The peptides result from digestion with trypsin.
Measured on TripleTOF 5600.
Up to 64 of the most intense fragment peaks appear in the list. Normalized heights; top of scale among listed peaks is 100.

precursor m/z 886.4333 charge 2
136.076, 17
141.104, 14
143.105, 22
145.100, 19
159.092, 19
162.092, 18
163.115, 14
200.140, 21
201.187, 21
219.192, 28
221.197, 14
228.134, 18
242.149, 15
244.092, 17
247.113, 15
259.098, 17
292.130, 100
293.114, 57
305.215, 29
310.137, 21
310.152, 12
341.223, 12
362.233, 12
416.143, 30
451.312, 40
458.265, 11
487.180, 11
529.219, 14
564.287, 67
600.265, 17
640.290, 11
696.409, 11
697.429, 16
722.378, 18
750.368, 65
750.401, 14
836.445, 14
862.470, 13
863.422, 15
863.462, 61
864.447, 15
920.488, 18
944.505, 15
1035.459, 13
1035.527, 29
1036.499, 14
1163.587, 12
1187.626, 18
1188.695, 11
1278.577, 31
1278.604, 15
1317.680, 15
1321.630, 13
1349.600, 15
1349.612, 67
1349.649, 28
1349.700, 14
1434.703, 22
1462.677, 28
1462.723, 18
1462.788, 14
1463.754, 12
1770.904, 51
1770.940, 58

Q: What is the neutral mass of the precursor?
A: Neutral mass = 2 × (m/z − 1.00728) = 1770.852 Da.

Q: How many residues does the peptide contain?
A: It has 13 residues.

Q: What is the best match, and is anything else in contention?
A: [iTRAQ8plex]-GSDWLGDQDAIQY - almost certain

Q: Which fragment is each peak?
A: [(136.076, "Imm-Y"), (159.092, "Imm-W"), (292.130, "y2-H2O+"), (293.114, "y2-NH3+"), (310.137, "y2+"), (362.233, "b1+"), (416.143, "int(GDQD)"), (564.287, "b3+"), (722.378, "a4+"), (750.368, "b4+"), (863.462, "b5+"), (920.488, "b6+"), (1163.587, "b8+"), (1278.577, "b9+"), (1321.630, "a10+"), (1349.612, "b10+"), (1434.703, "a11+"), (1462.723, "b11+")]

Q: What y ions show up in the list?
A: y2.

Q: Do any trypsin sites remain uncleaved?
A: Zero missed sites.

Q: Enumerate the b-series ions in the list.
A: b1, b3, b4, b5, b6, b8, b9, b10 and b11.

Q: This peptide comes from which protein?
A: Succinate dehydrogenase [ubiquinone] flavoprotein subunit, mitochondrial (Ahy_Scaffold1g106774, A0A444WS55), residues 114 to 126; it is shared, with other genes numbering 1.